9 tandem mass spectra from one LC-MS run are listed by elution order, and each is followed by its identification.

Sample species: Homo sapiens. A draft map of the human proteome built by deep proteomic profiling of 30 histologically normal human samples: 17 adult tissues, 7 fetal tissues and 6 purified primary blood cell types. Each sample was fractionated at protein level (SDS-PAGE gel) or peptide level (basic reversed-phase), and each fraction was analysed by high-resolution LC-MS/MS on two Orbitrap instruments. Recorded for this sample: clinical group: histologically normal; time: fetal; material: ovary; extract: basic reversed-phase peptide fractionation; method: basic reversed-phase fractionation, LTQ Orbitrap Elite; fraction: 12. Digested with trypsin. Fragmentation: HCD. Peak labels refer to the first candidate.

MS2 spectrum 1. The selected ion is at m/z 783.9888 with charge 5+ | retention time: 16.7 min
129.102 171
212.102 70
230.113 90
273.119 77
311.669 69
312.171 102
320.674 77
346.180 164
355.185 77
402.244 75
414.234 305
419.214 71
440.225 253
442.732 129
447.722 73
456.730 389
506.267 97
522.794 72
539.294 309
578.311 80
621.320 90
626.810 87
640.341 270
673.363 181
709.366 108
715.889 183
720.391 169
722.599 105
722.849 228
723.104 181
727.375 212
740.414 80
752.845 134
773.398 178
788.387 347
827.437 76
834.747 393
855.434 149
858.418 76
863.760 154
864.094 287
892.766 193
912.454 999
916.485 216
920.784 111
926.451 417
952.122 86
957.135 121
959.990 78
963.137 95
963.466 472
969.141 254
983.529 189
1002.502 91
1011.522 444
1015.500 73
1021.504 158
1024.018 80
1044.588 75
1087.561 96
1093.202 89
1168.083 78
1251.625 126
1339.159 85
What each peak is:
- y3 +QVR, 402.24
- y6 +AAE, 673.36
- y7 +D, 788.39
- y8 +K, 916.49
- y9 +K, 1044.59
- y9(2+), 522.79
- y12(2+) +KEE, 715.89
- y13(2+) +D, 773.40
- y18(2+), 1087.56
- y21(2+) +PAC[Carbamidomethyl], 1251.63
- y21(3+), 834.75
- y22(3+) +S, 863.76
- y23(3+) +S, 892.77
- y24(3+) +T, 926.45
- y25(3+) +Q, 969.14
- b4, 440.23
- b5 +V, 539.29
- b6 +T, 640.34
- b6(2+), 320.67
- b7 +S, 727.38
- b8 +Q, 855.43
- b9 +G, 912.45
- b9(2+), 456.73
- b10 +V, 1011.52
- b10(2+), 506.27
- y10-H2O(2+), 578.31
- b4-NH3(2+), 212.10
- b6-H2O(2+), 311.67
- b7-H2O, 709.37
- b7-H2O(2+), 355.19
- b8-H2O(2+), 419.21
- b9-H2O(2+), 447.72
- a8, 827.44
- a10, 983.53
- internal QT, 230.11
- internal SQG, 273.12
- y22(3+) isotope, 864.09
Assignment: RGPEVTSQGVQTSSPAC[Carbamidomethyl]KQEKDDKEEKKDAAEQVR
Conf.: 99%
Other candidates: none
Precursor mass error: +1.2 ppm | Backbone bonds with an ion: 19 of 34 | Measured neutral mass: 3914.908 Da | Residues whose order the peaks leave open: R1-E4, P15-C17, K18-D22, K24-E26, A30-E32, Q33-R35

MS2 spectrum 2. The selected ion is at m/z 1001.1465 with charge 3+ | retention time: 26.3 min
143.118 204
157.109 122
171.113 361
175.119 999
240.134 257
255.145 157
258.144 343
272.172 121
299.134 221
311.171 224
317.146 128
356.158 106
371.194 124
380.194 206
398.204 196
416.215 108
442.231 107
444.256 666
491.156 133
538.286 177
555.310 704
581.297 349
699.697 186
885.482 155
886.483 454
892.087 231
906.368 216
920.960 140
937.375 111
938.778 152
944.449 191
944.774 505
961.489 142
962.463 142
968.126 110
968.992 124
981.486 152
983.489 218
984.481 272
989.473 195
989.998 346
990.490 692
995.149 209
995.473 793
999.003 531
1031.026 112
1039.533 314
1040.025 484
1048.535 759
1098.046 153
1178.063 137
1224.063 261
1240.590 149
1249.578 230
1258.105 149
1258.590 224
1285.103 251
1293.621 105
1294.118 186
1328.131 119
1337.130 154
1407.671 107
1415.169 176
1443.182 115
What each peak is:
- y1 +R, 175.12
- y4 +SHR, 555.31
- y10(2+), 581.30
- y17(2+), 999.00
- y18(2+) +V, 1048.54
- y22(2+), 1258.11
- y23(2+) +A, 1293.62
- y24(2+) +S, 1337.13
- y26(3+) +SA, 944.45
- y27(3+) +A, 968.13
- b2 +VA, 171.11
- b3 +S, 258.14
- b5 +AS, 416.22
- b10, 906.37
- b24(2+), 1224.06
- y1-H2O, 157.11
- y4-NH3, 538.29
- y8-NH3, 990.49
- y17-H2O(2+), 990.00
- y18-H2O(2+), 1039.53
- y18-NH3(2+), 1040.03
- y22-NH3(2+), 1249.58
- y23-NH3(2+), 1285.10
- y24-H2O(2+), 1328.13
- y27-NH3(2+), 1443.18
- b3-H2O, 240.13
- b4-H2O, 311.17
- b5-H2O, 398.20
- a2, 143.12
- prec-H2O(3+), 995.15
- prec-NH3(3+), 995.47
- internal ASAS, 317.15
- y23(2+) isotope, 1294.12
Assignment: VASASAGSC[Carbamidomethyl]DVPSPFNHRPGSHLDSHRR
Conf.: 90%
Other candidates: none
Precursor mass error: +1.8 ppm | Backbone bonds with an ion: 11 of 27 | Measured neutral mass: 3000.418 Da | Residues whose order the peaks leave open: G7-D10, P12-R18, P19-D24, S25-R27

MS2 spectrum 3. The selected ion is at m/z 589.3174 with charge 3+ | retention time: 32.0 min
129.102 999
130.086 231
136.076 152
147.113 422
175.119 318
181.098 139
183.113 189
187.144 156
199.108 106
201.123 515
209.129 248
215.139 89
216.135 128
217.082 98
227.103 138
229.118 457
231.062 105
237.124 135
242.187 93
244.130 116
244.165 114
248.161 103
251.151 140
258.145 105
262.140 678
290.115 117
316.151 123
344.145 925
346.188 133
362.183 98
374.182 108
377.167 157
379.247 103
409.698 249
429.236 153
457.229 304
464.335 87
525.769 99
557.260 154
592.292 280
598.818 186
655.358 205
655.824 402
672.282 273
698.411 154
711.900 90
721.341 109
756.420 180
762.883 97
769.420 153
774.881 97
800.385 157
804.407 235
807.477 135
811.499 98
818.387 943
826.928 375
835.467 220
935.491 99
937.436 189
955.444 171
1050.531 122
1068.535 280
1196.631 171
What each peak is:
- y1 +K, 147.11
- y2 +D, 262.14
- y3 +D, 377.17
- y5 +SK, 592.29
- y6 +E, 721.34
- y7 +P, 818.39
- y7(2+), 409.70
- y8 +H, 955.44
- y9 +L, 1068.54
- y10 +K, 1196.63
- y10(2+), 598.82
- y11(2+) +I, 655.36
- y12(2+) +L, 711.90
- y13(2+) +D, 769.42
- y14(2+) +D, 826.93
- b2 +ID, 229.12
- b3 +D, 344.15
- b4 +L, 457.23
- b6 +IK, 698.41
- b7 +L, 811.50
- y1-H2O, 129.10
- y1-NH3, 130.09
- y2-H2O, 244.13
- y7-H2O, 800.39
- y8-H2O, 937.44
- y9-H2O, 1050.53
- y9-H2O(2+), 525.77
- a2, 201.12
- a3, 316.15
- a4, 429.24
- internal PE-CO, 199.11
- internal SK, 216.14
- internal ES, 217.08
- internal PE, 227.10
- internal DD, 231.06
- internal IK, 242.19
- internal LH, 251.15
- internal KLH, 379.25
- internal PESKD, 557.26
- internal PESKDD, 672.28
Assignment: IDDLIKLHPESKDDK
Conf.: 99%
Other candidates: none
Precursor mass error: +2.6 ppm | Backbone bonds with an ion: 13 of 14 | Measured neutral mass: 1764.930 Da | Residues whose order the peaks leave open: S11-K12

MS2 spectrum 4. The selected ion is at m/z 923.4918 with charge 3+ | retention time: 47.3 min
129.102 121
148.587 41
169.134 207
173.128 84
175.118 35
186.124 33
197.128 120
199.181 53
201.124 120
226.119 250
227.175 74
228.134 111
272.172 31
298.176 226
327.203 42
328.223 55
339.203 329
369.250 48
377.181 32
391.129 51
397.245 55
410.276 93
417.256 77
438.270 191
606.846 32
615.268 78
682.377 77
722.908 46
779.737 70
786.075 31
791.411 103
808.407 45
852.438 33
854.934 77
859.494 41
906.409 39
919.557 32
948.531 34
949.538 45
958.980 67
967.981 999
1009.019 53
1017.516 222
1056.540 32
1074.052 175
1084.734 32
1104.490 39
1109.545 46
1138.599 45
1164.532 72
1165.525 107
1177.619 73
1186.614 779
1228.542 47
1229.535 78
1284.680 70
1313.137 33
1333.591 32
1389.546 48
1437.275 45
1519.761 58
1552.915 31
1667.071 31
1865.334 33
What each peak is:
- y1 +R, 175.12
- y4 +GKG, 417.26
- y11(2+), 682.38
- y14(2+) +TED, 854.93
- y16(2+) +PE, 967.98
- y17(2+) +V, 1017.52
- y18(2+) +L, 1074.05
- y20(2+) +PQ, 1186.61
- y22(2+) +PV, 1284.68
- b2 +SL, 201.12
- b3 +P, 298.18
- b4 +V, 397.25
- y16-H2O(2+), 958.98
- y20-H2O(2+), 1177.62
- a2, 173.13
- a4, 369.25
- internal PV-CO, 169.13
- internal GK, 186.12
- internal PV, 197.13
- internal PQ, 226.12
- internal PQL, 339.20
- internal VPQL, 438.27
Assignment: SLPVPQLVPETEDEKKRFEEGKGR
Conf.: 90%
Other candidates: none
Precursor mass error: +1.1 ppm | Backbone bonds with an ion: 10 of 23 | Measured neutral mass: 2767.454 Da | Residues whose order the peaks leave open: S1-L2, P5-Q6, P9-E10, T11-D13, E14-E20, G21-G23

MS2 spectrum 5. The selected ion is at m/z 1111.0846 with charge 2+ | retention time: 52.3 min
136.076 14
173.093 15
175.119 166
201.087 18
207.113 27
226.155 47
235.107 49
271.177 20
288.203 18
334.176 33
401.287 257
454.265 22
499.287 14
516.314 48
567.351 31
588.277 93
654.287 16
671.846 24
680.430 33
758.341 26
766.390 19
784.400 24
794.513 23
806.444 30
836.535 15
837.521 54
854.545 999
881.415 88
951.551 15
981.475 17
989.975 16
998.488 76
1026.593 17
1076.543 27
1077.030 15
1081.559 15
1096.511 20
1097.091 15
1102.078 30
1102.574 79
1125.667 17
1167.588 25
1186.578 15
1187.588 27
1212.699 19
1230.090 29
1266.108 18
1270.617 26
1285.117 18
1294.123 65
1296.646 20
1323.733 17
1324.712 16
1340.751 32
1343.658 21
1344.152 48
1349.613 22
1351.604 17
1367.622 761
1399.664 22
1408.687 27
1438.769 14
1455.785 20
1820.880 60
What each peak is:
- y1 +R, 175.12
- y2 +I, 288.20
- y3 +L, 401.29
- y4 +D, 516.31
- y7 +PKI, 854.55
- y9 +GD, 1026.59
- y10 +V, 1125.67
- y11 +S, 1212.70
- y12 +Q, 1340.75
- y13 +D, 1455.79
- y14(2+) +R, 806.44
- b2 +AY, 235.11
- b3 +V, 334.18
- b6 +FER, 766.39
- b7 +D, 881.42
- b9 +QS, 1096.51
- b12 +VGD, 1367.62
- b16, 1820.88
- y2-NH3, 271.18
- y4-NH3, 499.29
- y7-H2O, 836.54
- y7-NH3, 837.52
- y12-NH3, 1323.73
- b12-H2O, 1349.61
- a2, 207.11
- prec-H2O(2+), 1102.08
- prec-NH3(2+), 1102.57
- internal PK, 226.16
- internal DPKI, 454.27
- internal PKIDL, 567.35
- internal PKIDLI, 680.43
- imm Y, 136.08
Assignment: AYVFERDQSVGDPKIDLIR
Conf.: 99%
Other candidates: none
Precursor mass error: +0.3 ppm | Backbone bonds with an ion: 13 of 18 | Measured neutral mass: 2220.155 Da | Residues whose order the peaks leave open: A1-Y2, F4-E5, G11-D12, P13-I15

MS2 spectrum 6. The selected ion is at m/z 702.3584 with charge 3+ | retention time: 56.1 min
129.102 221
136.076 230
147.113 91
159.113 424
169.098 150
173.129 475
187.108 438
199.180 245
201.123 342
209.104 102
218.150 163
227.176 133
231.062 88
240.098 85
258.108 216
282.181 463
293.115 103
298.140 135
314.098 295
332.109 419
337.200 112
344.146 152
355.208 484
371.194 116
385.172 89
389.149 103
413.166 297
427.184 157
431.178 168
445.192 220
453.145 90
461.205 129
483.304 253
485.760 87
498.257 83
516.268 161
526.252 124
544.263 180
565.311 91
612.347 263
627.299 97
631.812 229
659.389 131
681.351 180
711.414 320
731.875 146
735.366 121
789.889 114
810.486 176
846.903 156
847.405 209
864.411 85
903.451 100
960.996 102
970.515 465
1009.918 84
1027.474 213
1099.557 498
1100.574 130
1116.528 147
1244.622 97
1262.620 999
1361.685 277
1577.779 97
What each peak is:
- y1 +K, 147.11
- y2 +A, 218.15
- y3 +H, 355.21
- y4 +K, 483.30
- y5 +E, 612.35
- y6 +V, 711.41
- y7 +V, 810.49
- y8 +C[Carbamidomethyl], 970.52
- y8(2+), 485.76
- y9 +E, 1099.56
- y10 +Y, 1262.62
- y10(2+), 631.81
- y11 +V, 1361.69
- y11(2+), 681.35
- y12(2+) +T, 731.88
- y13 +D, 1577.78
- y14(2+) +D, 846.90
- y15(2+) +L, 903.45
- b2 +VS, 187.11
- y1-H2O, 129.10
- y2-NH3, 201.12
- y3-H2O, 337.20
- y10-H2O, 1244.62
- b2-H2O, 169.10
- b3-H2O, 282.18
- a2, 159.11
- internal LL-CO, 199.18
- internal HA, 209.10
- internal LL, 227.18
- internal DD, 231.06
- internal YE, 293.12
- internal DDT-H2O, 314.10
- internal DDT, 332.11
- internal LDD, 344.15
- internal EC[Carbamidomethyl]V, 389.15
- internal DDTV, 431.18
- internal LDDT, 445.19
- internal YEC[Carbamidomethyl], 453.15
- imm Y, 136.08
- y14(2+) isotope, 847.41
Assignment: VSLLDDTVYEC[Carbamidomethyl]VVEKHAK
Conf.: 99%
Other candidates: none
Precursor mass error: +1.1 ppm | Backbone bonds with an ion: 16 of 17 | Measured neutral mass: 2104.053 Da | Residues whose order the peaks leave open: V1-S2

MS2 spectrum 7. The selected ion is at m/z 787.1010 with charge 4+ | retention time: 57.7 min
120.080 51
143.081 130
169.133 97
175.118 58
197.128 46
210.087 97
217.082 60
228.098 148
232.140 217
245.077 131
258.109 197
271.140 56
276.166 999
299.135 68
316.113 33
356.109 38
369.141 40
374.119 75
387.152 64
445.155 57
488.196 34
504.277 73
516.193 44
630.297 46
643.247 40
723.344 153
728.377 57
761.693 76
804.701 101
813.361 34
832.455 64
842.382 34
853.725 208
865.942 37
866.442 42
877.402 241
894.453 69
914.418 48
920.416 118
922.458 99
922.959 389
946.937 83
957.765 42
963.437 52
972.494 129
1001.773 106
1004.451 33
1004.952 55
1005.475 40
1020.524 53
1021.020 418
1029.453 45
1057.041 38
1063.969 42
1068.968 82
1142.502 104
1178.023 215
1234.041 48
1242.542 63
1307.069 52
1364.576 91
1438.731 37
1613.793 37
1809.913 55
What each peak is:
- y1 +R, 175.12
- y2 +T, 276.17
- y4 +ID, 504.28
- y9, 1005.48
- y18(3+), 723.34
- y19(3+) +D, 761.69
- y20(3+) +E, 804.70
- y21(3+) +F, 853.73
- y22(3+) +A, 877.40
- y23(3+) +E, 920.42
- y24(3+) +E, 963.44
- y25(3+) +D, 1001.77
- b2 +AA, 143.08
- b3 +D, 258.11
- b4 +E, 387.15
- b5 +E, 516.19
- y11-NH3(2+), 630.30
- b4-H2O, 369.14
- a5, 488.20
- internal SE, 217.08
- internal DE, 245.08
- internal ADE, 316.11
- internal DEE-H2O, 356.11
- internal DEE, 374.12
- internal ADEE, 445.16
- imm F, 120.08
Assignment: AADEEAFEDNSEEYIRRDLEGSDIDTR
Conf.: 90%
Other candidates: none
Precursor mass error: -0.2 ppm | Backbone bonds with an ion: 12 of 26 | Measured neutral mass: 3144.375 Da | Residues whose order the peaks leave open: N10-D18, L19-D23, I24-D25

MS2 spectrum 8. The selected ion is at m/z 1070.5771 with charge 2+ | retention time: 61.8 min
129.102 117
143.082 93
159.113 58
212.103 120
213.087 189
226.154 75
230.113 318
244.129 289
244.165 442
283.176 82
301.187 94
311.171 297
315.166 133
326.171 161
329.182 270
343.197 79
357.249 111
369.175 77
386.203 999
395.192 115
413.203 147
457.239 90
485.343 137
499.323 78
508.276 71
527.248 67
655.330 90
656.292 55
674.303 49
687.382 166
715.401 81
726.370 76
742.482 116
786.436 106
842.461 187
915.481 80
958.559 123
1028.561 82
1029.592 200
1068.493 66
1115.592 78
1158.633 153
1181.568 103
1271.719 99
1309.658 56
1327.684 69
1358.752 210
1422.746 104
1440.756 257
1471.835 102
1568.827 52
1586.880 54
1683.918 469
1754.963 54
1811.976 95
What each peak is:
- y2 +PK, 244.17
- y3 +L, 357.25
- y4 +K, 485.34
- y7 +GSI, 742.48
- y9 +SE, 958.56
- y10 +A, 1029.59
- y11 +E, 1158.63
- y12 +L, 1271.72
- y13 +S, 1358.75
- y14 +L, 1471.84
- y16 +PD, 1683.92
- y16(2+), 842.46
- y17 +A, 1754.96
- y18 +G, 1811.98
- b1 +[Carbamyl]-V, 143.08
- b2 +S, 230.11
- b3 +V, 329.18
- b4 +G, 386.20
- b5 +A, 457.24
- y1-H2O, 129.10
- y2-H2O, 226.15
- b2-H2O, 212.10
- b3-H2O, 311.17
- a3, 301.19
- internal PD, 213.09
- internal SVG, 244.13
- internal SVGA, 315.17
- internal PDL, 326.17
- internal PDLS, 413.20
- internal PDLSLE, 655.33
Assignment: [Carbamyl]-VSVGAPDLSLEASEGSIKLPK
Conf.: 99%
Other candidates: none
Precursor mass error: -1.2 ppm | Backbone bonds with an ion: 15 of 20 | Measured neutral mass: 2139.140 Da | Residues whose order the peaks leave open: P6-D7, S13-E14, G15-I17, P20-K21

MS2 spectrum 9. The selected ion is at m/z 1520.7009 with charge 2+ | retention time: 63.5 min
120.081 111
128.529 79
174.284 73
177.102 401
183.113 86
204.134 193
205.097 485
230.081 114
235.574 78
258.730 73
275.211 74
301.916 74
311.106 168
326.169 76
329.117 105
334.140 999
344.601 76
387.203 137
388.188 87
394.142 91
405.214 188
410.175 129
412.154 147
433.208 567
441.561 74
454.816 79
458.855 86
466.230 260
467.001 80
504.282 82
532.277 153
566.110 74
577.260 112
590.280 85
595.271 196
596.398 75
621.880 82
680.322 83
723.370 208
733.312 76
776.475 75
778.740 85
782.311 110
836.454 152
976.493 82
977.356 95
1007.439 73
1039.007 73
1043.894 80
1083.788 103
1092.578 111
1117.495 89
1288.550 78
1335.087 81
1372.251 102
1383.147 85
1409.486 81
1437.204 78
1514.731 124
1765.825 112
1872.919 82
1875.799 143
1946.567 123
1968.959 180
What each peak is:
- y2 +GK, 204.13
- y4 +FD, 466.23
- y5 +E, 595.27
- y6 +K, 723.37
- y7 +L, 836.45
- y9 +QQ, 1092.58
- y12 +YC[Carbamidomethyl]V, 1514.73
- b2 +GF, 205.10
- b3 +E, 334.14
- b4 +V, 433.21
- b5 +V, 532.28
- y5-H2O, 577.26
- a2, 177.10
- a4, 405.21
- a5, 504.28
- internal YM[Oxidation], 311.11
- internal PID, 326.17
- internal YM[Oxidation]T-H2O, 394.14
- internal VYM[Oxidation], 410.18
- internal YM[Oxidation]T, 412.15
- imm F, 120.08
Assignment: GFEVVYM[Oxidation]TEPIDEYC[Carbamidomethyl]VQQLKEFDGK
Conf.: 98%
Other candidates: none
Precursor mass error: -0.3 ppm | Backbone bonds with an ion: 11 of 24 | Measured neutral mass: 3039.387 Da | Residues whose order the peaks leave open: G1-F2, Y6-E13, Y14-V16, F22-D23, G24-K25